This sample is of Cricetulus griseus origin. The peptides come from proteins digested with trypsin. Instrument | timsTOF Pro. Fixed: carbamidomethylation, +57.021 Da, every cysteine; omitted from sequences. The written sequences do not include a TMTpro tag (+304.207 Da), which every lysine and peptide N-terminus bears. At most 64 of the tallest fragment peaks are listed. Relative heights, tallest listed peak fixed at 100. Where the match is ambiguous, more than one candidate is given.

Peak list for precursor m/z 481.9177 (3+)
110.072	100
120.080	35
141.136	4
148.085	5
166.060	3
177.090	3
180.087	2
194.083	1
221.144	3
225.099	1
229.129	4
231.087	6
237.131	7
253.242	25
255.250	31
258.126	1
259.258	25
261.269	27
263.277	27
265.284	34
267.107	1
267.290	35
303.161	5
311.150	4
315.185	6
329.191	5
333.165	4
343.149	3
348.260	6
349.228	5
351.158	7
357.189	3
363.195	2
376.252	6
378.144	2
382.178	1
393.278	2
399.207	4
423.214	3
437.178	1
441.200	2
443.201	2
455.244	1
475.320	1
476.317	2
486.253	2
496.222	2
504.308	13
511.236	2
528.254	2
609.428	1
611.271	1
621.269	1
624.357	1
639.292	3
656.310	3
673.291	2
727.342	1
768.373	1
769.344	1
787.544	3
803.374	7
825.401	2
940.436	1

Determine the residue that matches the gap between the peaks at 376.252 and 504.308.
The gap is 128.056, which matches glutamine (Q), residue mass 128.059.

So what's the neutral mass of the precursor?
1442.731 Da, where the mass equals 3 times (m/z − 1.00728).

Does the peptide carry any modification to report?
Modifications to report: none.

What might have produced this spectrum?
1. AQHFQEHSR: 0.99

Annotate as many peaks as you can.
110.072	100 immonium H
120.080	35 immonium F
141.136	4 ?
148.085	5 ?
166.060	3 ?
177.090	3 ?
180.087	2 ?
194.083	1 ?
221.144	3 ?
225.099	1 ?
229.129	4 ?
231.087	6 ?
237.131	7 ?
253.242	25 ?
255.250	31 ?
258.126	1 ?
259.258	25 ?
261.269	27 ?
263.277	27 ?
265.284	34 ?
267.107	1 ?
267.290	35 ?
303.161	5 ?
311.150	4 ?
315.185	6 ?
329.191	5 ?
333.165	4 ?
343.149	3 ?
348.260	6 a1
349.228	5 ?
351.158	7 ?
357.189	3 ?
363.195	2 ?
376.252	6 b1
378.144	2 ?
382.178	1 y3-NH3
393.278	2 ?
399.207	4 y3
423.214	3 ?
437.178	1 ?
441.200	2 ?
443.201	2 ?
455.244	1 ?
475.320	1 ?
476.317	2 a2
486.253	2 ?
496.222	2 ?
504.308	13 b2
511.236	2 y4-NH3
528.254	2 y4
609.428	1 ?
611.271	1 ?
621.269	1 ?
624.357	1 ?
639.292	3 y5-NH3
656.310	3 y5
673.291	2 ?
727.342	1 ?
768.373	1 ?
769.344	1 ?
787.544	3 ?
803.374	7 y6
825.401	2 ?
940.436	1 y7